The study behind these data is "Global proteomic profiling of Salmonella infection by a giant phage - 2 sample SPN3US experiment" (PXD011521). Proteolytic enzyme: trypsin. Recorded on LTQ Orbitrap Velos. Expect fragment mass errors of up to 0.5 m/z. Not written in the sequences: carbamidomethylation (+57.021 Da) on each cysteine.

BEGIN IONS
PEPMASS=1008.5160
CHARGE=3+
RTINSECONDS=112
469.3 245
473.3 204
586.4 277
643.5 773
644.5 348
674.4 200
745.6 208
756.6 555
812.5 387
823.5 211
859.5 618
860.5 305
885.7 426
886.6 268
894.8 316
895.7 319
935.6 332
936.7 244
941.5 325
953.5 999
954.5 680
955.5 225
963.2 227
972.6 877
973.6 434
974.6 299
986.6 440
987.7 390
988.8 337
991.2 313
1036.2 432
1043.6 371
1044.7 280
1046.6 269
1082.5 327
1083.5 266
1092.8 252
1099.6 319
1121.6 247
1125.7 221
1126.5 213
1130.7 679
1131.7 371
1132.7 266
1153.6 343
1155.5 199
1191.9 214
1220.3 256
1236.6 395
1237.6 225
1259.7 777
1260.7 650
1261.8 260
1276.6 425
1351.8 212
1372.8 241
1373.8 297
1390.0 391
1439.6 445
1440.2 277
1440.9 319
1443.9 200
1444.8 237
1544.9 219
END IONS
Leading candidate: [-17.0265]-QVEEAGDKLPADDKTAIESALNALETALK (0.99)
PTMs: cyclisation to pyroglutamate on the N-terminus; Elemental formula: C130H215N33O49; Theoretical neutral mass: 3022.5346 Da; Intensity explained: 52%; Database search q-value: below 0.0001; Neutral mass: 3022.526 Da; Order taken from the database: Q1-E3, A5-K8, P10-A11, L24-L28
Peak identities:
y(6)	674.4
y(7)	745.6
y(8)	859.5
y(9)	972.6
y(10)	1043.6
y(11)	1130.7
y(12)	1259.7
y(13)	1372.8
y(14)	1443.9
y(15)	1544.9
y(17)^2	894.8
y(20)^2	1036.2
y(21)^2	1092.8
y(26)^3	895.7
b(4)	469.3
b(9)	953.5
b(11)	1121.6
b(12)	1236.6
b(13)	1351.8
b(19)^2	991.2
b(28)^2	1439.6
b(27)-H2O^2	1373.8
y(8) isotope	860.5
b(9) isotope	954.5
y(9) isotope	973.6
y(10) isotope	1044.7
y(11) isotope	1131.7
b(12) isotope	1237.6
y(12) isotope	1260.7